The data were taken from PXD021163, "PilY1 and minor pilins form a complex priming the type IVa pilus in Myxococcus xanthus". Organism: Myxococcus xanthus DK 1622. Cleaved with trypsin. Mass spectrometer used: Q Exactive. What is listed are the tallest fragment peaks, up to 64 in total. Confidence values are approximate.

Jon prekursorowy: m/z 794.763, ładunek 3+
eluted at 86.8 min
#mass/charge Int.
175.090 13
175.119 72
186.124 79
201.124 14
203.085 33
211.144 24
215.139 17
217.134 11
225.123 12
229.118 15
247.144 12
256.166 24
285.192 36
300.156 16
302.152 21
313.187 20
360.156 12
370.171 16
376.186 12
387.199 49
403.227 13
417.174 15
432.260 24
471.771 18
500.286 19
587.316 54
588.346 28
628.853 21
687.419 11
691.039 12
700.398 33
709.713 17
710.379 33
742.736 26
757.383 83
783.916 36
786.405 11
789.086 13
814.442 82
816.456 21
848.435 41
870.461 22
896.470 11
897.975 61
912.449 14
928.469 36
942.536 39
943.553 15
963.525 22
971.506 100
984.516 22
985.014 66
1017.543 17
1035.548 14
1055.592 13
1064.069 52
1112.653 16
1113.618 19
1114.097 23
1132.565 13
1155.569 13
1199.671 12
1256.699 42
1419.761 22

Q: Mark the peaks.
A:
y1+	175.12
y3+	387.20
y4+	500.29
y5+	587.32
y6+	700.40
y7+	814.44
y8+	942.54
y8++	471.77
y10+	1112.65
y11+	1199.67
y12+	1256.70
y12++	628.85
y13+	1419.76
y13++	710.38
y14++	783.92
y15++	848.44
y16++	897.98
y17++	971.51
y18++	1035.55
y19++	1064.07
y19+++	709.71
y20+++	742.74
b3+	256.17
b4+	313.19
b6+	588.35
b7+	687.42
b8+	816.46
b9+	963.53
y3-NH3+	370.17
a4+	285.19
parent-NH3+++	789.09
GK internal	186.12
LS internal	201.12
LP internal	211.14
VE internal	229.12
FV internal	247.14
FVE internal	376.19
VGKF internal	432.26

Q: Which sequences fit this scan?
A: GVVGKFVEFYGSGLKNLSLPDR, 99%